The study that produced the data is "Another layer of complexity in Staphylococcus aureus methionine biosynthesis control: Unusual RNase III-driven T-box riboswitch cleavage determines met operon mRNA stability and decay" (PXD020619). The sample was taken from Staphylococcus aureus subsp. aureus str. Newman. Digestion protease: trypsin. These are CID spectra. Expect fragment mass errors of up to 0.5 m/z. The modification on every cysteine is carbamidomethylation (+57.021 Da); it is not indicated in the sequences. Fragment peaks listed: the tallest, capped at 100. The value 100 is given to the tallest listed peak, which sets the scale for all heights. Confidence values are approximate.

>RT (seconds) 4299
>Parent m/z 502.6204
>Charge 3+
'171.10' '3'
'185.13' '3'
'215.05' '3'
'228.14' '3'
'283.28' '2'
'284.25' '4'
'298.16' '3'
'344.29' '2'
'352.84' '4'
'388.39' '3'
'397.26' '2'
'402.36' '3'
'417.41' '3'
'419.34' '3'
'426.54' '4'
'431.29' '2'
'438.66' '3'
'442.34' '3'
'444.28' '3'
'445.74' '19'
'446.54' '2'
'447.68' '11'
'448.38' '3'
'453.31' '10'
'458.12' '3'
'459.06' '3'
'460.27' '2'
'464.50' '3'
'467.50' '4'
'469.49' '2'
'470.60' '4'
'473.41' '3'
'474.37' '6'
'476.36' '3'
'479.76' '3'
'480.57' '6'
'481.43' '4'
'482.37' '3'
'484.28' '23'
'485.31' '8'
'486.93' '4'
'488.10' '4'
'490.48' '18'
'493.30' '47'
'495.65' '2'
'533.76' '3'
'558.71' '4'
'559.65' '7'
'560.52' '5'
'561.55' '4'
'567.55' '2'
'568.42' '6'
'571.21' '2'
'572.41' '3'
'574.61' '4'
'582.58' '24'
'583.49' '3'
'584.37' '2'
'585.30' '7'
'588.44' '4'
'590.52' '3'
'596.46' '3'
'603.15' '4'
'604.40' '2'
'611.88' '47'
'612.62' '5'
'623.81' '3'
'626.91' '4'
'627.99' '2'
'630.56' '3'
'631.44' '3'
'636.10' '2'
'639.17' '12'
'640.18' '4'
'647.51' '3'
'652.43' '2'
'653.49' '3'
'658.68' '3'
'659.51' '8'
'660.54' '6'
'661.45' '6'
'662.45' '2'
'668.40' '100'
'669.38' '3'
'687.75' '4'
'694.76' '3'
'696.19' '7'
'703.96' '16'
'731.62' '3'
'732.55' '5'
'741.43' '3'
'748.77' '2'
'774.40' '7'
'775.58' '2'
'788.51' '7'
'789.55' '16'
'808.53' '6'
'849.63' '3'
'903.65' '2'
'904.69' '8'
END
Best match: VAISQLPTHGFAVR(+10) (high, 99%)
Modifications: a heavy SILAC label on R14 | Elemental formula: C62[13C]6H110N16[15N]4O18 | Theoretical neutral mass: 1504.8390 Da | Mass error: +0.3 ppm | Share of listed intensity explained: 35% | Bonds covered: 4 of 13 | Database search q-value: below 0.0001 | Species: Staphylococcus aureus | Precursor neutral mass: 1504.839 Da | Stretches of unproven order: I3-L6, P7-T8, H9-R14
Annotation: 445.74: y12(3+) | 447.68: y8(2+) | 484.28: y4-H2O | 485.31: y4-H2O 13C | 611.88: y11(2+) or b12(2+) | 668.40: y12(2+) | 696.19: y6 | 703.96: y13(2+)